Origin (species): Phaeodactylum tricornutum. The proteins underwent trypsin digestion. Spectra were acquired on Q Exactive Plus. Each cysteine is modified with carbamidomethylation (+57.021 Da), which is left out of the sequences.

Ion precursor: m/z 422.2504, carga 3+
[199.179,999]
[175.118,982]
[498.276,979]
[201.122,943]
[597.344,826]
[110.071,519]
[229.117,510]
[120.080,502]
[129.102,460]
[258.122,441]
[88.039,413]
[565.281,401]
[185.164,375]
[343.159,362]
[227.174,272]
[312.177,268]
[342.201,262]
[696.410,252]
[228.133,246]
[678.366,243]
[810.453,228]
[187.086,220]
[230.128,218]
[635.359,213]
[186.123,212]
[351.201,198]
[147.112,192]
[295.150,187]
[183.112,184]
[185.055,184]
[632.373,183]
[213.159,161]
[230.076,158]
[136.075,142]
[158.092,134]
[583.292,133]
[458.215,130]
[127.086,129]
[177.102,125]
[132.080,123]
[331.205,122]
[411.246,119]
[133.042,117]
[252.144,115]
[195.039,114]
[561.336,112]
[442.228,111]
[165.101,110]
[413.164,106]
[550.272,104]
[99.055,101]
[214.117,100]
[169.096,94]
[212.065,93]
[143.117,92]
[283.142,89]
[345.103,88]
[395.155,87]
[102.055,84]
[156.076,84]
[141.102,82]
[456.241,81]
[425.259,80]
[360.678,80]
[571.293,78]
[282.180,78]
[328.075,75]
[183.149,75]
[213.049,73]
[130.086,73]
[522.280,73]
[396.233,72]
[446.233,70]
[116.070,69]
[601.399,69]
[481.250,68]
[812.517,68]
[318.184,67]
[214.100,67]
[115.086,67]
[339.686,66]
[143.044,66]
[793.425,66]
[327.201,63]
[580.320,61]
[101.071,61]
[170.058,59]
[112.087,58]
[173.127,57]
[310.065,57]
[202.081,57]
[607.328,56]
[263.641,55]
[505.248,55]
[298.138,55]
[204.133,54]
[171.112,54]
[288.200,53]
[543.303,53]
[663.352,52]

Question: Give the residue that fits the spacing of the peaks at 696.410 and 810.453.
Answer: For a gap of 114.043, the match is asparagine (N), with residue mass 114.043.

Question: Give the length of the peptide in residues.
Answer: Its length is 11 residues.

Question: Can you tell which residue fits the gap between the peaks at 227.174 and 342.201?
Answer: Observed difference: 115.027. Matching residue: aspartate (D). Residue mass: 115.027.

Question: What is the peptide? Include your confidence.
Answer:
  LLDLNVVSVHR (secure)

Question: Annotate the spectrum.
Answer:
| m/z | ion |
|---|---|
| 88.039 | D immonium |
| 110.071 | H immonium |
| 112.087 | R-NH3 immonium |
| 158.092 | y_1-NH3 |
| 175.118 | y_1 |
| 199.179 | a_2 |
| 227.174 | b_2 |
| 295.150 | y_2-NH3 |
| 312.177 | y_2 |
| 327.201 | int LNV |
| 342.201 | b_3 |
| 343.159 | int DLN |
| 411.246 | y_3 |
| 442.228 | int DLNV |
| 456.241 | int LDLN |
| 481.250 | y_4-NH3 |
| 498.276 | y_4 |
| 580.320 | y_5-NH3 |
| 597.344 | y_5 |
| 696.410 | y_6 |
| 793.425 | y_7-NH3 |
| 810.453 | y_7 |

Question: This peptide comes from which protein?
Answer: Uncharacterized protein (PTTT1_LOCUS16856, A0A8J9X1G6), residues 113 to 123.